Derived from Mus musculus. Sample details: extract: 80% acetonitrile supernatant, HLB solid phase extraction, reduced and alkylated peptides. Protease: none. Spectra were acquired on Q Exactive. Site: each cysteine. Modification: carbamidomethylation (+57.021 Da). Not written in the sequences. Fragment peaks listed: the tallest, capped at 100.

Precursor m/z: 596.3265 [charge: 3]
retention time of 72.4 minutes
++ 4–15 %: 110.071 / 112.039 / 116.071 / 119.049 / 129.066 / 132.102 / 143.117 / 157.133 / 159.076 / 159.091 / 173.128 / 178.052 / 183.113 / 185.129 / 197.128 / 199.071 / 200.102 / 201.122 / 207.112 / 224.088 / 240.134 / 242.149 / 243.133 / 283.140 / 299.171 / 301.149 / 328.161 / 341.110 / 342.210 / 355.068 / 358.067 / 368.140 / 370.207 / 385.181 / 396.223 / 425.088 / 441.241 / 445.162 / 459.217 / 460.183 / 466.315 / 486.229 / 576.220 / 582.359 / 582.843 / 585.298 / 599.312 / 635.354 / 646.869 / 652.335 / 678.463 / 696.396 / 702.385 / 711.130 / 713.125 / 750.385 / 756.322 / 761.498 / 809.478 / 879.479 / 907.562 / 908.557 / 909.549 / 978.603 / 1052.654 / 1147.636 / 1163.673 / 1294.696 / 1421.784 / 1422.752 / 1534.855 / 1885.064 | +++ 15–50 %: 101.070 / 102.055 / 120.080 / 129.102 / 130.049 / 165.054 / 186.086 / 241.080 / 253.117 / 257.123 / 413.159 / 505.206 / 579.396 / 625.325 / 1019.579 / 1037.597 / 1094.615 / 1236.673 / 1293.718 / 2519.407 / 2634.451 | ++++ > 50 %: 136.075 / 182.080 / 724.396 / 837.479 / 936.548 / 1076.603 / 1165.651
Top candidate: [Acetyl]-SEPIRVLVTGAAGQIAY
ID confidence: very high, 99%
Runners-up: none
Mods: acetylation on the N-terminus
Calculated mass: 1785.9625 Da
Precursor error: -2.7 ppm
Matched intensity: 62%
Backbone bonds with an ion: 11 of 16
Source protein: Malate dehydrogenase, cytoplasmic (Mdh1, P14152)
Neutral mass: 1785.958 Da
Ions assigned: 101.070: Q immonium; 102.055: a1; 129.066: GA internal; 130.049: b1; 136.075: Y immonium; 157.133: IA-CO internal; 159.076: TG internal; 173.128: VT-CO internal; 182.080: y1; 183.113: VT-H2O internal; 185.129: IA internal; 186.086: GQ internal; 200.102: GAA internal; 201.122: VT internal; 241.080: b2-H2O; 242.149: QI internal; 253.117: y2; 257.123: AGQ internal; 299.171: GQI internal; 301.149: TGAA internal; 328.161: AAGQ internal; 370.207: AGQI internal; 466.315: PIRV internal; 579.396: PIRVL internal; 625.325: b5; 678.463: PIRVLV internal; 696.396: a6; 702.385: b14-H2O++; 724.396: b6; 837.479: b7; 908.557: a8; 936.548: b8; 1019.579: b9-H2O; 1037.597: b9; 1076.603: b10-H2O; 1094.615: b10; 1147.636: b11-H2O; 1165.651: b11; 1293.718: b13; 1534.855: b15